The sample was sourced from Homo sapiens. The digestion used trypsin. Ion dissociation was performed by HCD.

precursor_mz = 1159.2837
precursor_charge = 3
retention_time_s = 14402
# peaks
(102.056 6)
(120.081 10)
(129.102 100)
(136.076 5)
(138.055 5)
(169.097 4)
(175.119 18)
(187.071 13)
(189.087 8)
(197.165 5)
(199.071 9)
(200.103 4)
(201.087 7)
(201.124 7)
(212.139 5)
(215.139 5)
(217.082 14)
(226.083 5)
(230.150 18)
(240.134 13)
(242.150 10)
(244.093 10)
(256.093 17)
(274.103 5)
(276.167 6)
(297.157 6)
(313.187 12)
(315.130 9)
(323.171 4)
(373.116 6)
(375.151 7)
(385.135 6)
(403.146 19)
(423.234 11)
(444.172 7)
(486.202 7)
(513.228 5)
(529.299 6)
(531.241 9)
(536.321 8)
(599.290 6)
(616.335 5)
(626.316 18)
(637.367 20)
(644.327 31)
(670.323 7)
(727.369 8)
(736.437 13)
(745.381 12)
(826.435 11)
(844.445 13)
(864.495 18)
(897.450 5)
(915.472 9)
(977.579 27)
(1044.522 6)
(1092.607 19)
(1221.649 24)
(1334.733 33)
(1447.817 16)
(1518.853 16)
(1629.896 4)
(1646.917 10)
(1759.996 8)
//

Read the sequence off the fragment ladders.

Precursor m/z 1159.2837 at 3+ works out to 3474.829 Da neutral mass.

y series (read from the C-terminus; start 19.018, water plus a proton):
y1 175.119: +156.101 = R
y2 276.167: +101.048 = T
y3 423.234: +147.067 = F
y4 536.321: +113.087 = L/I
y5 637.367: +101.046 = T
y6 736.437: +99.070 = V
y7 864.495: +128.058 = Q
y8 977.579: +113.084 = L/I
y9 1092.607: +115.028 = D
y10 1221.649: +129.042 = E
y11 1334.733: +113.084 = L/I
y12 1447.817: +113.084 = L/I
y13 1518.853: +71.036 = A
y14 1646.917: +128.064 = Q
y15 1759.996: +113.079 = L/I
Subtracting the last y ion from MH+: 1715.84 = a gap, not read here

Beginning at a proton (1.007), read the b ions from the N-terminus:
b2 217.082: +216.075 = a gap consistent with D + T, or E + S
b3 274.103: +57.021 = G
b4 403.146: +129.043 = E
b5 531.241: +128.095 = K
b6 644.327: +113.086 = L/I
b7 745.381: +101.054 = T
b8 844.445: +99.064 = V
b9 915.472: +71.027 = A
b10 1044.522: +129.050 = E

b 1044.522 plus y 1759.996 differs from the neutral mass plus two protons by 672.33 = a gap, not read here

Partial sequence: {216.075}GEKLTVAE{672.33}LQALLEDLQVTLFTR. I and L are not distinguished.

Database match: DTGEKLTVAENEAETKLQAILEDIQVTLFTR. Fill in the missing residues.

DT accounts for the 216.075 gap (calc. 216.075).
NEAETK accounts for the 672.33 gap (calc. 672.308).
Whole peptide: calculated 3474.809 Da, measured 3474.829.

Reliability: 0.99
Interpreted peaks: 1334.733 (y11), 644.327 (b6), 977.579 (y8), 1221.649 (y10), 637.367 (y5), 1092.607 (y9), 403.146 (b4), 626.316 (b6-H2O), 864.495 (y7), 175.119 (y1), 230.150 (TK internal), 256.093 (b3-H2O), 1447.817 (y12), 1518.853 (y13), 217.082 (b2), 844.445 (b8), 187.071 (GE internal), 736.437 (y6), 313.187 (LQA internal), 745.381 (b7), 423.234 (y3), 826.435 (b8-H2O), 242.150 (LQ internal), 244.093 (EN internal), 1646.917 (y14), 120.081 (imm(F)), 915.472 (b9), 531.241 (b5), 315.130 (AEN internal), 199.071 (b2-H2O), 536.321 (y4), 189.087 (a2), 727.369 (b7-H2O), 1759.996 (y15), 444.172 (AENE internal), 201.087 (AE internal), 375.151 (a4), 201.124 (TV internal), 385.135 (b4-H2O), 1044.522 (b10), 102.056 (imm(E)), 276.167 (y2), 212.139 (TK-H2O internal), 226.083 (EN-H2O internal), 274.103 (b3), 616.335 (a6), 215.139 (LT internal), 513.228 (b5-H2O), 1629.896 (y14-NH3), 200.103 (QA internal)